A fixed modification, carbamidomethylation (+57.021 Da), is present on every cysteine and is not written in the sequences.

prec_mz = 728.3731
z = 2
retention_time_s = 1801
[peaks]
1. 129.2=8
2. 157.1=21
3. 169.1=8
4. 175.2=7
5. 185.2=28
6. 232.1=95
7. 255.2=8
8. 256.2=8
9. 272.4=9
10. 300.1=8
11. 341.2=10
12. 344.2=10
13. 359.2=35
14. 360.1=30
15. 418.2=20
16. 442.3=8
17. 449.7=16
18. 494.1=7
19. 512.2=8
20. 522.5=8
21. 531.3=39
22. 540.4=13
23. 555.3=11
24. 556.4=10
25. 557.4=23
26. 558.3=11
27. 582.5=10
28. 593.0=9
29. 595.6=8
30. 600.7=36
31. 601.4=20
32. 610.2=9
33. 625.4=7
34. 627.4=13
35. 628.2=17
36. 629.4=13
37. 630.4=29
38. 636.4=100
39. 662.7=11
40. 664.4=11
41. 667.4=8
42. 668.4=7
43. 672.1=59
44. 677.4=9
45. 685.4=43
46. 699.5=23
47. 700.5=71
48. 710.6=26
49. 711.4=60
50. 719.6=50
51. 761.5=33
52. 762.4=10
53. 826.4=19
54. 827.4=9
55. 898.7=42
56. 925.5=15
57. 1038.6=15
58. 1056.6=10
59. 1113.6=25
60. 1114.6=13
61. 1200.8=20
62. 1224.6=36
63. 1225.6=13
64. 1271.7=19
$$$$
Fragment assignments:
m/z 175.2: y1 +R
m/z 232.1: y2 +G
m/z 418.2: y4 +AD
m/z 531.3: y5 +I
m/z 630.4: y6 +V
m/z 761.5: y7 +M
m/z 898.7: y8 +H
m/z 449.7: y8++
m/z 1056.6: y10 +GT
m/z 1113.6: y11 +G
m/z 557.4: y11++
m/z 600.7: y12++ +S
m/z 1271.7: y13 +A
m/z 636.4: y13++
m/z 672.1: y14++ +A
m/z 185.2: b2 +IA
m/z 256.2: b3 +A
m/z 826.4: b9
m/z 925.5: b10 +V
m/z 1038.6: b11 +I
m/z 555.3: b12++ +A
m/z 1224.6: b13 +D
m/z 540.4: b7-H2O
m/z 677.4: b8-H2O
m/z 667.4: a8
m/z 157.1: y1-H2O or a2
m/z 719.6: p-H2O++
m/z 762.4: y7 isotope
m/z 827.4: b9 isotope
m/z 1114.6: y11 isotope
m/z 1225.6: b13 isotope
Rank 1: IAASGGTHMVIADGR, probability 99%
Mass error: +1.1 ppm | Intensity explained: 60% | Bonds covered: 13 of 14 | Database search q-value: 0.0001 | Source protein: Glutamate 5-kinase (proB, A0AAX3WBN0) | Location: 232-246 | Observed mass: 1454.732 Da

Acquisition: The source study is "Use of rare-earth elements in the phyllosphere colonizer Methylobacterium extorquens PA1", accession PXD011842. The sample was sourced from Methylorubrum extorquens PA1. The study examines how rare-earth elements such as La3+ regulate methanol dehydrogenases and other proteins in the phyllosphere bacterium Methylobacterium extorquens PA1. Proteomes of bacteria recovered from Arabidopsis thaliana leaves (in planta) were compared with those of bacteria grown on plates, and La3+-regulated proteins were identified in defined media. Sample details: strain: PA1; material: bacterial cells. Enzyme: trypsin. Run on Orbitrap Fusion, fragmented with HCD. Expect fragment mass errors of up to 0.5 m/z.